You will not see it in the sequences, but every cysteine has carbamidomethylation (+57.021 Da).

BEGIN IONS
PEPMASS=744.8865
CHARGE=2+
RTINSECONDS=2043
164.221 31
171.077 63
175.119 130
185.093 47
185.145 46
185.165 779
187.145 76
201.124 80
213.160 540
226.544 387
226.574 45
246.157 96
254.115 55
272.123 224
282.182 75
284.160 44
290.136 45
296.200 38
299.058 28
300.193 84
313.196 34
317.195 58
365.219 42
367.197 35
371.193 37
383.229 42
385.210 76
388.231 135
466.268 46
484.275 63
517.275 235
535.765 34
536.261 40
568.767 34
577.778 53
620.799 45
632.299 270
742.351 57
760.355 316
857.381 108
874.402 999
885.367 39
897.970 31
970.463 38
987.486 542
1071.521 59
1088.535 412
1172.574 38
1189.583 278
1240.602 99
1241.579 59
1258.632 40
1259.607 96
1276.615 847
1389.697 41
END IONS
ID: VLSTTLNQDEAAAR
Estimated probability: 0.99
Competing matches: none found
Calculated monoisotopic mass: 1487.7580 Da
Mass error: +0.3 ppm
Explained intensity: 80%
Bonds covered: 13 of 13
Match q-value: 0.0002
Precursor neutral mass: 1487.758 Da
Peak labels: 175.119 = y1+; 185.165 = a2+; 201.124 = int LS; 213.160 = b2+; 246.157 = y2+; 254.115 = int EAA-H2O; 272.123 = int EAA; 282.182 = b3-H2O+; 290.136 = int STT; 300.193 = b3+; 317.195 = y3+; 383.229 = b4-H2O+; 388.231 = y4+; 484.275 = b5-H2O+; 517.275 = y5+; 535.765 = y10-H2O++; 536.261 = y10-NH3++; 632.299 = y6+; 742.351 = y7-H2O+; 760.355 = y7+; 857.381 = y8-NH3+; 874.402 = y8+; 970.463 = y9-NH3+; 987.486 = y9+; 1088.535 = y10+; 1172.574 = b11+; 1189.583 = y11+; 1276.615 = y12+; 1389.697 = y13+

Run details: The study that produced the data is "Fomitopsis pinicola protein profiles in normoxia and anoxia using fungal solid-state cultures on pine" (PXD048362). Material from Fomitopsis pinicola was analysed. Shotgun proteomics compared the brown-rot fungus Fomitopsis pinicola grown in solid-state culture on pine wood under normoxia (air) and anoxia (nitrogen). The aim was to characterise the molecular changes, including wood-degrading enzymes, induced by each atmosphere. Proteins were subjected to digestion with trypsin. Acquisition was done on Orbitrap Exploris 480.